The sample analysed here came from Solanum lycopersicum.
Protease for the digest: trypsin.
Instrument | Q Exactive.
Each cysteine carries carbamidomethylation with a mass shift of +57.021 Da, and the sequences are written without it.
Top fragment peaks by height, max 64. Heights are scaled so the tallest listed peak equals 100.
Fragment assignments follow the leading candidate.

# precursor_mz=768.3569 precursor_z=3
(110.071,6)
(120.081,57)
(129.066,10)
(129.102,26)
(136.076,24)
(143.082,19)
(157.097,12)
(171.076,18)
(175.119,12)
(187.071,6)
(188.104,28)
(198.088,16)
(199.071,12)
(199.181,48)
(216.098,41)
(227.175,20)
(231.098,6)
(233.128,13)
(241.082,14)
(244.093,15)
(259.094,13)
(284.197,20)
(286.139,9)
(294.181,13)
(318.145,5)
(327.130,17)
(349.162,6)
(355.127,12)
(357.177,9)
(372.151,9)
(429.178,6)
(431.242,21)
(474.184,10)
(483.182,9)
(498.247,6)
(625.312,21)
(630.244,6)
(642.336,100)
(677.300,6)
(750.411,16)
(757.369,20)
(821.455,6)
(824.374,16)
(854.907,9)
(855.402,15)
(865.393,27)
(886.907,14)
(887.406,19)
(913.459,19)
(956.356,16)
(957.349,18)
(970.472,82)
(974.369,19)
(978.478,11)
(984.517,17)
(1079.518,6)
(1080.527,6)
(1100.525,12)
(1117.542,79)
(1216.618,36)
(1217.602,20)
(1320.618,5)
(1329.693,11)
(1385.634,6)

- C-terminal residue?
  Residue: lysine (K).

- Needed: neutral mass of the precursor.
  2302.049 Da, obtained as 3 × (m/z − 1.00728).

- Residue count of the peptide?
  21 amino acid residues.

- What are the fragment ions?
  294.181 (y2 +FK), 431.242 (y3 +H), 642.336 (y5 +PN), 757.369 (y6 +D), 913.459 (y8 +GV), 970.472 (y9 +G), 1117.542 (y10 +F), 1216.618 (y11 +V), 1329.693 (y12 +I), 216.098 (b2 +NT), 474.184 (b4 +EE), 974.369 (b9), 129.102 (y1-H2O), 625.312 (y5-NH3), 1100.525 (y10-NH3), 198.088 (b2-H2O), 199.071 (b2-NH3), 327.130 (b3-H2O), 956.356 (b9-H2O), 957.349 (b9-NH3), 188.104 (a2), 157.097 (internal GV), 187.071 (internal GE), 231.098 (internal TE), 241.082 (internal EE-H2O), 244.093 (internal GGE), 259.094 (internal EE), 349.162 (internal PNH), 357.177 (internal GGEI), 372.151 (internal EQGG), 110.071 (H immonium), 120.081 (F immonium)

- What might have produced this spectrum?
  NTEEEQGGEIVFGGVDPNHFK (99%)

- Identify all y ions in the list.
  y2, y3, y5, y6, y8, y9, y10, y11 and y12.

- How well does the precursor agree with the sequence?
  Against the calculated m/z of 768.3573, the error is -0.6 ppm.

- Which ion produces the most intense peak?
  Peak m/z 642.336 -> y5: the last 5 residues (PNHFK), charge 1+.